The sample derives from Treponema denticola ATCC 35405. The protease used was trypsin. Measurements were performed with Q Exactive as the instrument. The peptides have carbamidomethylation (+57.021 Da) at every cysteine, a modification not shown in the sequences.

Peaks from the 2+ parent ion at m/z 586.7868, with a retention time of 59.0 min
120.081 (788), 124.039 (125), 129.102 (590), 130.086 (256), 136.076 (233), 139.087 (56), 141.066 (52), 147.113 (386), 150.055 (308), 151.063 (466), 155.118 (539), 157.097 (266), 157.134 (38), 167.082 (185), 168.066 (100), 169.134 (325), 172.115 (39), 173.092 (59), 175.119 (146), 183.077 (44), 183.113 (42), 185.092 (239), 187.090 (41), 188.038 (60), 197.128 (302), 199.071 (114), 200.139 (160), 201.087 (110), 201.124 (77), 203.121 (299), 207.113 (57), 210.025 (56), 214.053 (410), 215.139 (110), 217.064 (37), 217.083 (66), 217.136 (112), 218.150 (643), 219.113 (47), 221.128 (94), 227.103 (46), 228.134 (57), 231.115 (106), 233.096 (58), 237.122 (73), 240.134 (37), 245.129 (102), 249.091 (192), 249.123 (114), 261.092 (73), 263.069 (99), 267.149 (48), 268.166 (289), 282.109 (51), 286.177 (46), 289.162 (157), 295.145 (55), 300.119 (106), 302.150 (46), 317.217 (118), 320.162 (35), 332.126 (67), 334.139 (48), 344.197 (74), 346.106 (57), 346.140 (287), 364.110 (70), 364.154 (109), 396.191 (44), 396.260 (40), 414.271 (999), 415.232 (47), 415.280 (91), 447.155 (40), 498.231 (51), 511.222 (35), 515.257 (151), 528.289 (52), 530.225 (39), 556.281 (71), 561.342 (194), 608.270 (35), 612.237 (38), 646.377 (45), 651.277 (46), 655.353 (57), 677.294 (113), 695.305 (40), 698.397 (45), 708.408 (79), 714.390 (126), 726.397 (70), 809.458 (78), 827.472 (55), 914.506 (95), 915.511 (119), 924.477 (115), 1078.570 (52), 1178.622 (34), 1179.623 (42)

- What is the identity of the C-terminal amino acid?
  Lysine (K)

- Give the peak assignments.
  y1 147.113, y2 218.150, y3 317.217, y4 414.271, y5 561.342, y6 708.408, y7 809.458, y8 924.477, b2 249.091, b5 612.237, y1-H2O 129.102, y1-NH3 130.086, y2-H2O 200.139, y2-NH3 201.124, y4-H2O 396.260, b2-CH4SO 185.092, b3-CH4SO 300.119, b3-H2O 346.106, b4-H2O 447.155, b6-CH4SO 695.305, internal PVA 268.166, internal FPV 344.197, internal TFF 396.191, internal FPVA 415.232, internal DTFF 511.222, imm. F 120.081

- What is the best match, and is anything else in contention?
  TM(ox)DTFFPVAK
Match probability: 99%
Likely co-fragmented peptide: VMEAFTYSLKAPENR, charge 3, m/z 585.96; its peaks: y1 175.119, b2 231.115, y2 289.162, y4 515.257, y6 714.390, y7 827.472, y8 914.506, y10 1178.622